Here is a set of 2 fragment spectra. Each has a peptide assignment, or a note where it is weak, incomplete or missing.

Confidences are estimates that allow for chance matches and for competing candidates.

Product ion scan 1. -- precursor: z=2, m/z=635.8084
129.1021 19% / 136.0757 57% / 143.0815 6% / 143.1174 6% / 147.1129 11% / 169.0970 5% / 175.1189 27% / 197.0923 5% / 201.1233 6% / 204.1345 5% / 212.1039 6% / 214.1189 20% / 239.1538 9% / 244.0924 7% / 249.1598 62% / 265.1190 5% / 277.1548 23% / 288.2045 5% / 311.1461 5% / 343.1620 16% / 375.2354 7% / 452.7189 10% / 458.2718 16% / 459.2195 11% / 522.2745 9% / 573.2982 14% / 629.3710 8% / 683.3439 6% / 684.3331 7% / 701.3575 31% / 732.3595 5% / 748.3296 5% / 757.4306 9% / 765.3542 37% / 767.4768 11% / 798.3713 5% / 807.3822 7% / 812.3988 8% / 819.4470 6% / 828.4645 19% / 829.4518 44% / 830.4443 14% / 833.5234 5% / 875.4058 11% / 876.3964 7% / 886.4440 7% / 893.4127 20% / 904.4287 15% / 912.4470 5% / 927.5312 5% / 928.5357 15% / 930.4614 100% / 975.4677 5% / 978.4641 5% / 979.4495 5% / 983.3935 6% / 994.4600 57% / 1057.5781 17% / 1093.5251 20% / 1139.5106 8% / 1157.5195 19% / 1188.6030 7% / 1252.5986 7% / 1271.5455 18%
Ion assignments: {"imm Y": 136.0757, "y1": 175.1189, "a2": 249.1598, "b2": 277.1548, "y2": 288.2045, "y3": 375.2354, "y4-CH4SO": 458.2718, "y4": 522.2745, "y5-CH4SO": 573.2982, "y6-CH4SO": 701.3575, "y6-NH3": 748.3296, "y6": 765.3542, "y7-H2O": 875.4058, "y7-NH3": 876.3964, "y7": 893.4127, "y8-CH4SO": 930.4614, "y8": 994.4600, "y9-CH4SO": 1093.5251, "y9-H2O": 1139.5106, "y9": 1157.5195}
Best candidate: IYTQQDM(ox)SIR [75%]; anything else [25%]

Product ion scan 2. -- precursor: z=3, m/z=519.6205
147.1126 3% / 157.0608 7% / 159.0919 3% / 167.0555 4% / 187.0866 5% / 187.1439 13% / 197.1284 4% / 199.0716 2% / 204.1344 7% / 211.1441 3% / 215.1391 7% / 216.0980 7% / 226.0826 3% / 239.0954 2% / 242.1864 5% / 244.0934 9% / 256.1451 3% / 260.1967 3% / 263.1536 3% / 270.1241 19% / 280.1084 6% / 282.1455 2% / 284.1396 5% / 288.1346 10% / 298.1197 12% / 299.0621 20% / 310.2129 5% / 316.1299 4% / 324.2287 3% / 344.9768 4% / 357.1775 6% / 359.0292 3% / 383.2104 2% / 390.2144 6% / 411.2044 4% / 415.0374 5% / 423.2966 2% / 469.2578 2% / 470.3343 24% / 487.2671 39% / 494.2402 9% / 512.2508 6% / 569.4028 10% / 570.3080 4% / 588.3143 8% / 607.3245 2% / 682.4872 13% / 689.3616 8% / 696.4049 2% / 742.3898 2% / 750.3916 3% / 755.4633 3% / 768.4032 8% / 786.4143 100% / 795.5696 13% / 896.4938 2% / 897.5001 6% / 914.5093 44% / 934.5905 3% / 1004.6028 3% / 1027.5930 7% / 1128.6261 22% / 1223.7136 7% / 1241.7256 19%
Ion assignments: {"y1": 147.1126, "imm W": 159.0919, "int(LT-CO)": 187.1439, "int(LT-H2O)": 197.1284, "y2": 204.1344, "int(LT)": 215.1391, "int(IK)": 242.1864, "int(PW-CO)": 256.1451, "int(PW)": 284.1396, "a2": 288.1346, "b2-H2O": 298.1197, "b2": 316.1299, "y3": 390.2144, "b3-H2O": 411.2044, "y4-H2O": 469.2578, "y4": 487.2671, "b4-H2O": 512.2508, "y5-H2O": 570.3080, "y5": 588.3143, "y6": 689.3616, "y7-H2O": 768.4032, "y7": 786.4143, "y8-H2O": 896.4938, "y8": 914.5093, "y9": 1027.5930, "y11-H2O": 1223.7136, "y11": 1241.7256}
Best candidate: EWLTIKPTTPWGK [75%]; anything else [25%]

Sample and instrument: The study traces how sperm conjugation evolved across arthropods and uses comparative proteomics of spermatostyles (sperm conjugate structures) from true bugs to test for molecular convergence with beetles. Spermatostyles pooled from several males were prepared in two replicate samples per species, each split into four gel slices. The sample: organism: Cuerna striata; material: spermatostyles (pooled from several males); extract: SDS-PAGE gel slice, in-gel tryptic digest; fraction: gel slice 4. Peptides were generated by digestion with trypsin. The experiment used Orbitrap Fusion Lumos as its mass spectrometer.